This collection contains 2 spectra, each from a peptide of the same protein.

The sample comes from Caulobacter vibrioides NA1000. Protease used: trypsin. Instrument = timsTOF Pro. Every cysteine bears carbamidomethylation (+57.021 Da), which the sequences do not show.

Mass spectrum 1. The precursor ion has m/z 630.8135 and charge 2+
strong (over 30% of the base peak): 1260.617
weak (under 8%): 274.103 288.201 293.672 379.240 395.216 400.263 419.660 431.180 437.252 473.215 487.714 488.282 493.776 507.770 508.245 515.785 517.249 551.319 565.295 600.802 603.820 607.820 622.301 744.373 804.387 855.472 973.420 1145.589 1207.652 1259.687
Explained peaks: {"274.103": "a3", "288.201": "y2", "379.240": "y6(2+)", "488.282": "y4", "515.785": "y9(2+)", "622.301": "precursor-NH3(2+)", "855.472": "y7-NH3", "973.420": "b9", "1145.589": "y10", "1260.617": "precursor"}
Peptide candidates: {"DDASDLRAEIR": "99%"}

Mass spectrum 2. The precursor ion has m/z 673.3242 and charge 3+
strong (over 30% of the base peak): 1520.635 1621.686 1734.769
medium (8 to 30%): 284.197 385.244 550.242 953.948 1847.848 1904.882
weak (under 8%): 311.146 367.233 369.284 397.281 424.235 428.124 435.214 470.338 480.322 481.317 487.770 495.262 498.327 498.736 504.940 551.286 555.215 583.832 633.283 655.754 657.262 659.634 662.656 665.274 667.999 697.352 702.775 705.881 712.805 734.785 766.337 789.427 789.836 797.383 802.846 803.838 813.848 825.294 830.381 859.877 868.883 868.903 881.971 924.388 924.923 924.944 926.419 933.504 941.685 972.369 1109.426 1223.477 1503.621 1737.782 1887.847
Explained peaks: {"284.197": "b3", "369.284": "a4", "385.244": "int(GLIT)", "397.281": "b4", "480.322": "b5-H2O", "498.327": "b5", "550.242": "y4", "555.215": "y8(2+)", "655.754": "y10(2+)", "665.274": "y5", "802.846": "y13-NH3(2+)", "825.294": "y6", "972.369": "y7", "1109.426": "y8", "1223.477": "y9", "1503.621": "y12-NH3", "1520.635": "y12", "1621.686": "y13", "1734.769": "y14", "1847.848": "y15", "1887.847": "y16-NH3", "1904.882": "y16"}
Peptide candidates: {"LGLITPLSNHFCDTCNR": "99%"}

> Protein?
GTP 3',8-cyclase (moaA, Q9AC48).

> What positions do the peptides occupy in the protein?
LGLITPLSNHFCDTCNR (264-280), DDASDLRAEIR (296-306).

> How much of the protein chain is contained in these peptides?
The peptides cover 28 of the 349 residues, i.e. 8%.